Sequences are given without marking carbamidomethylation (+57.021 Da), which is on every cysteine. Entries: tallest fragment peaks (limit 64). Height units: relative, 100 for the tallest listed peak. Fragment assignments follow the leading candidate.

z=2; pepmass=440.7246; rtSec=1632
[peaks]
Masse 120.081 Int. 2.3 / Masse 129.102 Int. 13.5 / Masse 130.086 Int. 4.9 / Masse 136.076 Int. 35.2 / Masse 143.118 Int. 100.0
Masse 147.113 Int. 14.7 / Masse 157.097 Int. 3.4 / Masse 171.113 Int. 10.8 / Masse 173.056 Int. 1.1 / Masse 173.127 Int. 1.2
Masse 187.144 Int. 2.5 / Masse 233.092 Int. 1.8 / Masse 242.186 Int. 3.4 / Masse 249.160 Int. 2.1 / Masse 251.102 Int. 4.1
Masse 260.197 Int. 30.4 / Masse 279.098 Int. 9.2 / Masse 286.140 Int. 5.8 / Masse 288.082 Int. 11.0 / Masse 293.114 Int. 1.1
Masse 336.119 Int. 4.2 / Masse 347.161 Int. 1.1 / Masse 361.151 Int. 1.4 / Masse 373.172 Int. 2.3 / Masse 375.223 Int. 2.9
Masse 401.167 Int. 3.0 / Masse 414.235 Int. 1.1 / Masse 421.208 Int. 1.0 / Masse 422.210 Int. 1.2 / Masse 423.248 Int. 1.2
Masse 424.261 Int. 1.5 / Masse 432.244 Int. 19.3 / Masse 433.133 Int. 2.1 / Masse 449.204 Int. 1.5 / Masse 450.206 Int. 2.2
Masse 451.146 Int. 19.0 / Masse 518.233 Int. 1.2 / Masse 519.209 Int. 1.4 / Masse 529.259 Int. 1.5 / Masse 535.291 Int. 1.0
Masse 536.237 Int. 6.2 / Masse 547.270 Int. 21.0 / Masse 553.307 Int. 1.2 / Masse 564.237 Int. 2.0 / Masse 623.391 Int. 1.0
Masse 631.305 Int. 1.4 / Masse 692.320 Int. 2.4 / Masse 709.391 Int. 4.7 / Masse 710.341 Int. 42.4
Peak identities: y1 (147.113); y2 (260.197); y3 (375.223); y4 (432.244); y5 (547.270); y6 (710.341); b2 (171.113); b4 (449.204); y1-H2O (129.102); y1-NH3 (130.086); y2-H2O (242.186); y4-H2O (414.235); y5-H2O (529.259); y6-H2O (692.320); y6-NH3^2+ (347.161); a2 (143.118); a4 (421.208); int. DG (173.056); int. YD-CO (251.102); int. YD (279.098); int. GDL (286.140); int. DGD (288.082); int. YDG (336.119); int. DGDL (401.167); int. YDGD (451.146); imm. Y (136.076)
Proposed peptide: GIYDGDLK
How sure: almost certain, 99%
Next best: none
Mods: none
Molecular formula: C39H61N9O14
Calculated mass: 879.4338 Da
Error: +1.0 ppm
Share of listed intensity explained: 89%
Cleavages seen: 6 of 7
Protein's organism: Mus musculus

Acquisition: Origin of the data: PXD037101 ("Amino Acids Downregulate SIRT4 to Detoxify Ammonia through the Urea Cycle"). The origin of the sample is Mus musculus. The study asks how amino acids regulate ammonia removal and shows that SIRT4 removes lysine carbamylation from ornithine transcarbamylase (OTC K307) to inactivate it. These two runs are carbamyl-lysine-enriched peptide analyses of mouse liver, used to screen for carbamylated proteins. Experimental condition: material: liver; extract: carbamyl-lysine peptide immunoenrichment. Enzyme used for proteolysis: trypsin. The instrument was Orbitrap Fusion Lumos, and the fragmentation method was HCD.